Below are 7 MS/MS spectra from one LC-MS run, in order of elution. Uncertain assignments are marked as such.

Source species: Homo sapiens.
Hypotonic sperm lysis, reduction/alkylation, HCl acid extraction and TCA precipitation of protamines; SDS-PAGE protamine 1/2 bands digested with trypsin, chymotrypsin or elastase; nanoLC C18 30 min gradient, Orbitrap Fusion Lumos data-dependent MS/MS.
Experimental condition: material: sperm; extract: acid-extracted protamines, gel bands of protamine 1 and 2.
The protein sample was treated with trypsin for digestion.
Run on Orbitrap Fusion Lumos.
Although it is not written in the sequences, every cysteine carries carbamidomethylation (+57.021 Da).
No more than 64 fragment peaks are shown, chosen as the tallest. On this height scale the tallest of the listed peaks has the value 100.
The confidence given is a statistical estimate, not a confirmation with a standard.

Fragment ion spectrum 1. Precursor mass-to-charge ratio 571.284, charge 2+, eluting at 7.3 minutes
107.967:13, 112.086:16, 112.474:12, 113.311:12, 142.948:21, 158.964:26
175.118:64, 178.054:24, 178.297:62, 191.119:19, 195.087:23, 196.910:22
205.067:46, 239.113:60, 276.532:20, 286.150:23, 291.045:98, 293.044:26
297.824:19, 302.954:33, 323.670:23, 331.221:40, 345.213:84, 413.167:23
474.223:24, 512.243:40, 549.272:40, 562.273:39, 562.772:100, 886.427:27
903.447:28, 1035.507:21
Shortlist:
* THGQSHYRR | 90%
Assigned peaks:
ion	m/z
y(1)+	175.118
y(2)+	331.221
y(7)+	903.447
b(2)+	239.113
y(7)-NH3+	886.427
y(8)-NH3++	512.243
parent-H2O++	562.273
parent-NH3++	562.772
imm. R-NH3	112.086

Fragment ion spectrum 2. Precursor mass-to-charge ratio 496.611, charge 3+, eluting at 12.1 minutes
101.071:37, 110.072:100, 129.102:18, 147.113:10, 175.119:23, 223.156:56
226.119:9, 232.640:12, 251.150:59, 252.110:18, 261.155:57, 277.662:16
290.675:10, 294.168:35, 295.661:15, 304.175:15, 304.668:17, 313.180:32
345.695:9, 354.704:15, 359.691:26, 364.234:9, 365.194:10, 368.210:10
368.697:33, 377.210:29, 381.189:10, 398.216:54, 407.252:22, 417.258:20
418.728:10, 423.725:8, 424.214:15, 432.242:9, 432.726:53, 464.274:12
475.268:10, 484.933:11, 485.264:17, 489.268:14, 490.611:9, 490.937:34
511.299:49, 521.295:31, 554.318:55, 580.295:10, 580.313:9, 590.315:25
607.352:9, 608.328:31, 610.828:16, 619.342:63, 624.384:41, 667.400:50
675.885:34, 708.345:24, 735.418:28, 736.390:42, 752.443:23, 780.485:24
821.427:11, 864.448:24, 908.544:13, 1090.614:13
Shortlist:
* IHFLNKTQPHPR | 25%
* something unlisted | 75%
Assigned peaks:
ion	m/z
y(1)+	175.119
y(7)++	432.242
y(8)++	489.268
y(9)+	1090.614
y(10)++	619.342
b(2)+	251.150
b(3)+	398.216
b(4)+	511.299
b(5)++	313.180
y(6)-NH3++	359.691
y(7)-NH3++	423.725
y(10)-NH3++	610.828
b(5)-NH3+	608.328
b(5)-H2O++	304.175
b(5)-NH3++	304.668
b(6)-H2O+	735.418
a(2)+	223.156
parent-H2O+++	490.611
parent-NH3+++	490.937
internal QP	226.119
imm. Q	101.071
imm. H	110.072

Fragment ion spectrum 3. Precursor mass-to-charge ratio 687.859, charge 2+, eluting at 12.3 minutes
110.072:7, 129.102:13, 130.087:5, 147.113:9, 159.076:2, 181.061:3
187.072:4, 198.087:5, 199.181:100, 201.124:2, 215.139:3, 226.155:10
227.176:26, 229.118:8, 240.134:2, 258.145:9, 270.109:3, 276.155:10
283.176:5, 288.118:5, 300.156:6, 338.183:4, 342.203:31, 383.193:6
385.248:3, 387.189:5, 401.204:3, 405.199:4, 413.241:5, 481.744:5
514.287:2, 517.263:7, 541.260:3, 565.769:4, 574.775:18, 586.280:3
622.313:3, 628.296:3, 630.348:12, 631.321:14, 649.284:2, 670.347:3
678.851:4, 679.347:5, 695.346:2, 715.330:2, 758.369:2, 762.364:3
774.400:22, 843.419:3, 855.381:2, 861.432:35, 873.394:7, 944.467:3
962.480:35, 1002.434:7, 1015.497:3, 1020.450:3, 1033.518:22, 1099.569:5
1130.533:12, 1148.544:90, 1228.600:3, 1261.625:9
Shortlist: no peptide assigned

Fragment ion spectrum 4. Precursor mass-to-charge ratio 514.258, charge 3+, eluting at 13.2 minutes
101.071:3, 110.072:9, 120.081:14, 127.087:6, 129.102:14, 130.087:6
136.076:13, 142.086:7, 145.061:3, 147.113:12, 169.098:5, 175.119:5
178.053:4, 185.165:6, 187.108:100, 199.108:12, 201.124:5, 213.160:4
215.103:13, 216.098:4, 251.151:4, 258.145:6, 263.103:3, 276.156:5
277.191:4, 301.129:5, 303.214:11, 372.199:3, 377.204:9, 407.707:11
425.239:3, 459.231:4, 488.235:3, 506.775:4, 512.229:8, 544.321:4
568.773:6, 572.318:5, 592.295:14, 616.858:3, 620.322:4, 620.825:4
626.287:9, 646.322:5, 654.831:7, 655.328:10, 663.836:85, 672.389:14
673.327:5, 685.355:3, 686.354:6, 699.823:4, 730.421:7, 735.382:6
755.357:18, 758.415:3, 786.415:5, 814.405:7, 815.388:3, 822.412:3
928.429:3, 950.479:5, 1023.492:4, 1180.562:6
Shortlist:
* DVSQRSIYSQTEK | 99%
Assigned peaks:
ion	m/z
y(1)+	147.113
y(2)+	276.156
y(3)+	377.204
y(5)+	592.295
y(6)+	755.357
y(10)++	620.322
y(11)++	663.836
b(2)+	215.103
b(6)+	673.327
b(7)+	786.415
y(1)-H2O+	129.102
y(1)-NH3+	130.087
y(2)-H2O+	258.145
y(4)-NH3+	488.235
y(11)-H2O++	654.831
a(2)+	187.108
a(7)+	758.415
internal SI	201.124
internal SQ	216.098
internal SQR	372.199
internal SQRS	459.231
imm. Q	101.071
imm. Y	136.076
y(10)++ iso1	620.825
y(11)-H2O++ iso1	655.328

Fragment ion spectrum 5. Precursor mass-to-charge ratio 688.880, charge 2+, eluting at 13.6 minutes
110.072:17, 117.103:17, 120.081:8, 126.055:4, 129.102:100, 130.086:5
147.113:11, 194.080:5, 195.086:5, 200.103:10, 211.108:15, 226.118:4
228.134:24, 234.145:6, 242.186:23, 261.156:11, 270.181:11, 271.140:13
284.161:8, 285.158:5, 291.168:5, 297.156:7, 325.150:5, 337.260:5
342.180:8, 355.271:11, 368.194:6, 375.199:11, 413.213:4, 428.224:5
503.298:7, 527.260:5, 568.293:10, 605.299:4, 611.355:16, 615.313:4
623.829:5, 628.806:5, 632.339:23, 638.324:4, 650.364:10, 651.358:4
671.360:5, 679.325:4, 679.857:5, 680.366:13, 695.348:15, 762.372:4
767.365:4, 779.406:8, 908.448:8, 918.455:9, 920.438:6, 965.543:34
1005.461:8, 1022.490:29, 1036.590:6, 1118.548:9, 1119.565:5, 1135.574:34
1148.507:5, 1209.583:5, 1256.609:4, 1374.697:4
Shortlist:
* IKINEEFKNNK | 99%
Assigned peaks:
ion	m/z
y(1)+	147.113
y(2)+	261.156
y(3)+	375.199
y(4)+	503.298
y(5)+	650.364
y(6)+	779.406
y(7)+	908.448
y(8)+	1022.490
y(9)+	1135.574
y(9)++	568.293
y(10)++	632.339
b(2)+	242.186
b(3)+	355.271
y(1)-H2O+	129.102
y(1)-NH3+	130.086
y(6)-NH3+	762.372
y(8)-NH3+	1005.461
y(9)-NH3+	1118.548
y(10)-NH3++	623.829
b(3)-H2O+	337.260
b(5)-NH3++	291.168
parent-NH3++	680.366
imm. F	120.081
Looks chimeric with: AQAAAPASVPAQAPK/2 at m/z 689.38, with b(2)+ 200.103, b(3)+ 271.140, b(4)+ 342.180, b(5)+ 413.213, y(6)+ 611.355, y(10)+ 965.543

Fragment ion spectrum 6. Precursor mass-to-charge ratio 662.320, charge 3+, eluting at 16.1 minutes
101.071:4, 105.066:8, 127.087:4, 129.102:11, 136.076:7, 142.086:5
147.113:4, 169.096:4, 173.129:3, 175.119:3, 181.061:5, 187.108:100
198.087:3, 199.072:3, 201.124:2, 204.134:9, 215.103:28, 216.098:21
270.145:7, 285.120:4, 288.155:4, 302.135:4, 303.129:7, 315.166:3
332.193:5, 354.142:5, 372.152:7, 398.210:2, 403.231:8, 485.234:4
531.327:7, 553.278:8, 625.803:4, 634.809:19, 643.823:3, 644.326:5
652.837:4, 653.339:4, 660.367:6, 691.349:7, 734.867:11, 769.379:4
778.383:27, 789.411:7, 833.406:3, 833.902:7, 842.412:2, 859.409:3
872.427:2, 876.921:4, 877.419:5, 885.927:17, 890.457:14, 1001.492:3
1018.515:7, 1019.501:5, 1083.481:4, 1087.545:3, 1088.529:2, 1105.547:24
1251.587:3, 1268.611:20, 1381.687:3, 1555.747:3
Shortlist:
* DVSQSSIYSQTEEKAQGK | 99%
Assigned peaks:
ion	m/z
y(1)+	147.113
y(2)+	204.134
y(3)+	332.193
y(4)+	403.231
y(5)+	531.327
y(6)+	660.367
y(7)+	789.411
y(8)+	890.457
y(9)+	1018.515
y(10)+	1105.547
y(10)++	553.278
y(11)+	1268.611
y(11)++	634.809
y(12)+	1381.687
y(12)++	691.349
y(13)++	734.867
y(14)+	1555.747
y(14)++	778.383
y(15)++	842.412
y(16)++	885.927
b(2)+	215.103
b(3)+	302.135
y(1)-H2O+	129.102
y(3)-NH3+	315.166
y(9)-NH3+	1001.492
y(10)-H2O+	1087.545
y(10)-NH3+	1088.529
y(11)-NH3+	1251.587
y(11)-H2O++	625.803
y(14)-H2O++	769.379
y(15)-H2O++	833.406
y(15)-NH3++	833.902
y(16)-H2O++	876.921
y(16)-NH3++	877.419
a(2)+	187.108
internal SI-CO	173.129
internal SQ-H2O	198.087
internal SI	201.124
internal SQ	216.098
internal SSI-H2O	270.145
internal SQS-H2O	285.120
internal SSI	288.155
internal SQS	303.129
imm. Q	101.071
imm. Y	136.076

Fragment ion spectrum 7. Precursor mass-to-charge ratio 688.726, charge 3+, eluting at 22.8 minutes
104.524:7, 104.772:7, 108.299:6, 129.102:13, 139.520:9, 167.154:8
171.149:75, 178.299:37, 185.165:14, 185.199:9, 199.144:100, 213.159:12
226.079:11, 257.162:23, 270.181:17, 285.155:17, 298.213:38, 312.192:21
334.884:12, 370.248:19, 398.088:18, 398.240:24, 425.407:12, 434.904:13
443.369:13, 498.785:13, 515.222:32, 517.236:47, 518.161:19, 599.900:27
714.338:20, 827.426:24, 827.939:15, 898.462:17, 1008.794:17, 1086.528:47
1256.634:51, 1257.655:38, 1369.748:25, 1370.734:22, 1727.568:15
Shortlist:
* VVVIGAGVIGLSTALCIHER | 90%
Assigned peaks:
ion	m/z
y(5)+	714.338
y(6)+	827.426
y(7)+	898.462
y(9)+	1086.528
y(11)+	1256.634
y(12)+	1369.748
b(2)+	199.144
b(3)+	298.213
a(2)+	171.149
internal VI-CO	185.165
internal VI	213.159
internal VIG	270.181
internal GAGV	285.155